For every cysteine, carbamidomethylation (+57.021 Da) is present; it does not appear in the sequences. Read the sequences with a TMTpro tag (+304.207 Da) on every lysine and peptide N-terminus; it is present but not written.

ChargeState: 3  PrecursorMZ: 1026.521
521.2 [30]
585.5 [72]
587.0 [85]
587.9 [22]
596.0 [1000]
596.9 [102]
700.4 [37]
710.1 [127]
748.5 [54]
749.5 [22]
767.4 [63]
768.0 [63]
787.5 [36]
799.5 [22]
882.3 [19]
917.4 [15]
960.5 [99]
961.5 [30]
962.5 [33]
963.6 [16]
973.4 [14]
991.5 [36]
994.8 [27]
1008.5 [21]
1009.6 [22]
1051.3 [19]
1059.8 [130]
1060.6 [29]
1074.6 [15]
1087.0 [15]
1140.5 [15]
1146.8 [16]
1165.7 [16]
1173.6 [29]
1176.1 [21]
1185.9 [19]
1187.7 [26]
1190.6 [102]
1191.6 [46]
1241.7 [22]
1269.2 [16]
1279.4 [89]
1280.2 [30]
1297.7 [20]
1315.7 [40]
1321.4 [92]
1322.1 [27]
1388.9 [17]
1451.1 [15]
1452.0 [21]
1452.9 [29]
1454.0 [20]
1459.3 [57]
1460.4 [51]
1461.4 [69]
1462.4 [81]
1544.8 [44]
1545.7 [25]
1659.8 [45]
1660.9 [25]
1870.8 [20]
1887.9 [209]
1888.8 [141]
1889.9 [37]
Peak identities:
521.2: b2
587.0: y10-H2O²⁺
596.0: y10²⁺
700.4: y6-NH3
710.1: y12²⁺
748.5: b4
749.5: b4 13C
767.4: y13²⁺
799.5: y7-NH3
960.5: b6
962.5: y8-NH3
963.6: y8-NH3 13C
1059.8: y19²⁺
1074.6: b7
1173.6: y10-NH3
1187.7: b8
1190.6: y10
1191.6: y10 13C
1279.4: y23²⁺
1297.7: b9-H2O
1315.7: b9
1544.8: b12
1545.7: b12 13C
1659.8: b13
1660.9: b13 13C
1887.9: b15
1888.8: b15 13C
Proposed peptide: TDLNPDNLQGGDDLDPNYVLSSRVR [90%]
Mods: only the fixed ones
Formula: C124[13C]7H210N36[15N]2O47
Backbone bonds with an ion: 9 of 24
Order taken from the database: T1-D2, L3-N4, P5-D6, G10-D12, L14-D15, P16-R25

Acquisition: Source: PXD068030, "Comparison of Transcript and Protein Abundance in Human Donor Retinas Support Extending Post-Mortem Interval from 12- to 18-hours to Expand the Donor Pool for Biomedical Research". The sample originates from Homo sapiens. Recorded for this sample: material: retina (macular punch inferior to fovea); mixed in multiplex: post-mortem interval 12 h and 18 h, 7 donors; fraction: high pH fraction 21% acetonitrile. Digest: trypsin. Peptides were fragmented with CID and the spectra were recorded on Orbitrap Eclipse. Fragment tolerance: 0.5 m/z.